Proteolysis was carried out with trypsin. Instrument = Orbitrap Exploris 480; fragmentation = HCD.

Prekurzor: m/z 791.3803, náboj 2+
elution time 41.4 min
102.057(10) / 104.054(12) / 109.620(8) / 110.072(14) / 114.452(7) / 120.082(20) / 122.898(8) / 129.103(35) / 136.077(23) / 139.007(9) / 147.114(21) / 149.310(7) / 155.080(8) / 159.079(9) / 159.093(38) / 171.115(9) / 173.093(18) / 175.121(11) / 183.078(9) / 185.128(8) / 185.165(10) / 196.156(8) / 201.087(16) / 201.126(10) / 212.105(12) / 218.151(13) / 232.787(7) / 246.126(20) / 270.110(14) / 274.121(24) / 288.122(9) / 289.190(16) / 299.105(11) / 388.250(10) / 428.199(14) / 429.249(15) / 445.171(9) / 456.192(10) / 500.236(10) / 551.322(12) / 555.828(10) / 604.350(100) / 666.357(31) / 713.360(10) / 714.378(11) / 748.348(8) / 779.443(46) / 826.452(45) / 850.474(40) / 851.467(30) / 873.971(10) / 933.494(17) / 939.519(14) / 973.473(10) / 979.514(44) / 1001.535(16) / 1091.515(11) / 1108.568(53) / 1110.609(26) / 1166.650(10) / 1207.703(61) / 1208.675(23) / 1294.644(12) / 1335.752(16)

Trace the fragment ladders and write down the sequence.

Given a precursor m/z of 791.3803 and a charge of 2+, the neutral mass equals 1580.746 Da.

y series, reading in from the C-terminus, initial value water plus a proton (19.018):
y1 147.114: +128.096 = K
y2 218.151: +71.037 = A
y3 289.190: +71.039 = A
y4 388.250: +99.060 = V
y5 551.322: +163.072 = Y
y6 666.357: +115.035 = D
y7 779.443: +113.086 = L/I
y8 850.474: +71.031 = A
y9 979.514: +129.040 = E
y10 1108.568: +129.054 = E
y11 1294.644: +186.076 = W
From the end of the y ladder to the whole peptide (MH+): 287.11 = a mass that would fit T + W

b ladder, starting at 1.007 for a proton, read from the N-terminus:
b2 201.087: +200.080 = a mass that would fit A + E, or C + P
b3 288.122: +87.035 = S

These singly charged ions give only part of the sequence: <gap 200.080>SWEEALDYVAAK. Mass does not tell L from I, so L stands for either.

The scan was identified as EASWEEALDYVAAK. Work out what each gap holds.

EA accounts for the 200.080 gap (calc. 200.080).
The peptide's calculated mass is 1580.736 Da.

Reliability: 0.99
Fragment assignments: 102.057 (a1), 129.103 (y1-H2O), 136.077 (Imm-Y), 147.114 (y1), 159.093 (Imm-W), 173.093 (a2), 183.078 (b2-H2O), 201.087 (b2), 201.126 (y2-NH3), 218.151 (y2), 270.110 (b3-H2O), 288.122 (b3), 289.190 (y3), 388.250 (y4), 456.192 (b4-H2O), 551.322 (y5), 666.357 (y6), 779.443 (y7), 850.474 (y8), 979.514 (y9), 1091.515 (y10-NH3), 1108.568 (y10), 1294.644 (y11)
Probably co-isolated: GEKMPVALIVGAPPMLQVIGPQK, charge 3, m/z 791.79; its peaks: 429.249 (y4), 826.452 (b8), 1207.703 (y11), 1335.752 (y13)